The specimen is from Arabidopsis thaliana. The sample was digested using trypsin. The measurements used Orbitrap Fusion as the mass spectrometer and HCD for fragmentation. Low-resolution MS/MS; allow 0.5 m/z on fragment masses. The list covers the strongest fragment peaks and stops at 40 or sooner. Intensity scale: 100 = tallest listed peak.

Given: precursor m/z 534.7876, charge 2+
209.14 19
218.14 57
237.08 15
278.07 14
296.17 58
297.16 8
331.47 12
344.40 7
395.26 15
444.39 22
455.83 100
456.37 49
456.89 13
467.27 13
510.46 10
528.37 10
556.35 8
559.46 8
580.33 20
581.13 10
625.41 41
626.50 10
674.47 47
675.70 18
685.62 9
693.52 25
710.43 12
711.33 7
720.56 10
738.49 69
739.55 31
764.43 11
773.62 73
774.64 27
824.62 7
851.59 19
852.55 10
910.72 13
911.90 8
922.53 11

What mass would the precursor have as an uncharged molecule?
A neutral mass of 1067.561 Da follows from (m/z − 1.00728) × 2.

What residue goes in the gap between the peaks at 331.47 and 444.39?
They sit 112.92 apart, and that matches leucine or isoleucine (L/I) (residue mass 113.08).

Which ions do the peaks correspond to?
218.14 → y2
331.47 → y3
444.39 → y4
559.46 → y5
674.47 → y6
773.62 → y7
910.72 → y8
455.83 → y8²⁺
296.17 → b3
395.26 → b4
510.46 → b5
625.41 → b6
738.49 → b7
851.59 → b8
922.53 → b9
278.07 → b3-H2O
720.56 → b7-H2O
626.50 → b6 iso1
739.55 → b7 iso1
774.64 → y7 iso1
852.55 → b8 iso1
911.90 → y8 iso1

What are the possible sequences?
SAHVDDLIAK
Assignment confidence: 0.99

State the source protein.
UDP-glycosyltransferase 86A1 (UGT86A1, Q9SJL0), residues 105 to 114; the same sequence is also encoded elsewhere (other genes: 3).

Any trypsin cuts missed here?
No, none.